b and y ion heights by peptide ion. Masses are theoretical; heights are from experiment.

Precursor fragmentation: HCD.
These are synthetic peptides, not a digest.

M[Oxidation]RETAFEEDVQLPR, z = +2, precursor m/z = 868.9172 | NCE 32
(175.119,23) (y1);(272.172,30) (y2);(513.314,6) (y4);(563.229,7) (b9++);(612.383,100) (y5)
(727.410,6) (y6);(795.400,19) (y13++);(856.452,23) (y7);(985.495,20) (y8);(1010.425,4) (b8)
(1125.452,24) (b9);(1132.563,23) (y9);(1203.600,19) (y10);(1304.648,18) (y11);(1433.691,19) (y12)

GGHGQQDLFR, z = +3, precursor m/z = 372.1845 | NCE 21
(161.597,1) (y2++);(175.119,18) (y1);(218.139,6) (y3++);(219.098,8) (b5++);(252.109,18) (b3)
(275.653,1) (y4++);(283.128,5) (b6++);(309.131,4) (b4);(322.187,100) (y2);(339.682,1) (y5++)
(340.641,13) (b7++);(397.183,2) (b8++);(435.271,61) (y3);(437.189,24) (b5);(529.262,1) (y9++)
(550.298,53) (y4);(565.248,5) (b6);(678.357,3) (y5);(680.275,17) (b7);(793.359,1) (b8)

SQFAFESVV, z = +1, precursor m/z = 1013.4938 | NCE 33
(216.098,100) (b2);(363.166,73) (b3);(434.203,39) (b4);(581.272,11) (b5)

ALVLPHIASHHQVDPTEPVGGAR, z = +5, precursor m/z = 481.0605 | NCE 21
(175.119,2) (y1);(185.128,24) (b2);(278.664,100) (y6++);(284.197,9) (b3);(303.178,5) (y3)
(343.185,2) (y7++);(360.199,77) (y4);(397.281,2) (b4);(459.267,19) (y5);(506.944,9) (b14+++)
(539.295,5) (b15+++);(549.283,2) (y11++);(556.320,51) (y6);(572.978,4) (b16+++);(615.992,5) (b17+++)
(648.343,1) (b18+++);(685.363,2) (y7);(702.399,2) (b13++);(759.912,18) (b14++);(808.439,4) (b15++)
(858.963,9) (b16++)

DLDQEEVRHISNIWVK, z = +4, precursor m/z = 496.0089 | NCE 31
(147.113,49) (y1);(229.118,34) (b2);(246.181,20) (y2);(432.261,21) (y3);(503.944,3) (y12+++)
(546.630,10) (y13+++);(576.835,9) (y9++);(584.972,100) (y14+++);(659.388,9) (y5);(661.820,19) (b11++)
(690.891,27) (y11++);(746.420,42) (y6);(755.412,71) (y12++)